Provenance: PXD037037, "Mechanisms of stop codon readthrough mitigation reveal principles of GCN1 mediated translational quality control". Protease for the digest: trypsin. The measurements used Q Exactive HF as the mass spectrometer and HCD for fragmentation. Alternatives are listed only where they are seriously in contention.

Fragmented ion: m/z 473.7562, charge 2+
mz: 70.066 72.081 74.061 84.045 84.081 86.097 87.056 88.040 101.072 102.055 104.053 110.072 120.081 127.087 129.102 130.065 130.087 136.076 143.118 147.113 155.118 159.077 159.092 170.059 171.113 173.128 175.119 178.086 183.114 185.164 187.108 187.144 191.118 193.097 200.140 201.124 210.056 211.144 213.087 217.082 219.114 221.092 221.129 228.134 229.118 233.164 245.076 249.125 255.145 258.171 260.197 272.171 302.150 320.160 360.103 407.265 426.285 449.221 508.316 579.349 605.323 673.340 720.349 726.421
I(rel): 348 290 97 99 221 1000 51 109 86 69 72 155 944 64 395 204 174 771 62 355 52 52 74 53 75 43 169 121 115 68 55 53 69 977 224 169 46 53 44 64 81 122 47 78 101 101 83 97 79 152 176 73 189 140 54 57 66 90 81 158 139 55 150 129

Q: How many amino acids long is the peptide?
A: Number of residues: 8.

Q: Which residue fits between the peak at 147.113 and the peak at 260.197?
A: Subtraction gives 113.084, which matches the residue mass of leucine or isoleucine (L/I) (113.084).

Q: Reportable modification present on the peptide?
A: No.

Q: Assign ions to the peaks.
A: y1 +K = 147.113, y2 +I = 260.197, y3 +F = 407.265, y4 +T = 508.316, y5 +A = 579.349, y6 +F = 726.421, b2 +GY = 221.092, y1-18 = 129.102, y1-17 = 130.087, a2 = 193.097, internal FA-28 = 191.118, internal FA = 219.114, internal TF-28 = 221.129, internal TF = 249.125, internal FAT-18 = 302.150, internal FAT = 320.160, imm. T = 74.061, imm. K-17 = 84.081, imm. L/I = 86.097, imm. F = 120.081, imm. Y = 136.076

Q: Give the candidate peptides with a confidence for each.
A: GYFATFIK, probability 0.99

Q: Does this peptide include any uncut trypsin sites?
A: No.

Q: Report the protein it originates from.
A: Ribosomal RNA-processing protein 43 (exos-8, Q95QG7, Caenorhabditis elegans), residues 13 to 20.

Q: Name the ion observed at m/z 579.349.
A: Assignment for m/z 579.349: y5, i.e. the last 5 residues (ATFIK), charge 1+.

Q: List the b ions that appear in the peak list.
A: b2.